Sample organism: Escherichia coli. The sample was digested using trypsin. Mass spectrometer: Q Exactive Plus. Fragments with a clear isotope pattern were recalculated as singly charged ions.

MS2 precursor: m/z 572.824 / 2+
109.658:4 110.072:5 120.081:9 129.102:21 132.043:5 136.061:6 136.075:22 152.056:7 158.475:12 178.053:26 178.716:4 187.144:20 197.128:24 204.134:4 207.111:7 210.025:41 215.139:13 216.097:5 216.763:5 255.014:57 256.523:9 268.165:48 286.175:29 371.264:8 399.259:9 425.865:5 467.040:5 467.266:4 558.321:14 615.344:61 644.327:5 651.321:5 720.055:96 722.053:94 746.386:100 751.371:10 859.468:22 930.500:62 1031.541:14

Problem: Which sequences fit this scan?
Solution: ITAIMGPSGIGK [99%]

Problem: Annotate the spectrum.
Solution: {"204.134": "y2", "558.321": "y6", "615.344": "y7", "746.386": "y8", "859.468": "y9", "930.500": "y10", "1031.541": "y11", "215.139": "b2", "286.175": "b3", "399.259": "b4", "129.102": "y1-H2O", "197.128": "b2-H2O", "268.165": "b3-H2O", "187.144": "a2", "371.264": "a4"}

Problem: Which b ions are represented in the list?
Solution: b2, b3 and b4.

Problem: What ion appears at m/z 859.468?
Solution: What appears at m/z 859.468 is y9, namely the last 9 residues (IMGPSGIGK), charge 1+.

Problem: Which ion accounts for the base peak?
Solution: m/z 746.386 is labelled y8, which refers to the last 8 residues (MGPSGIGK), charge 1+.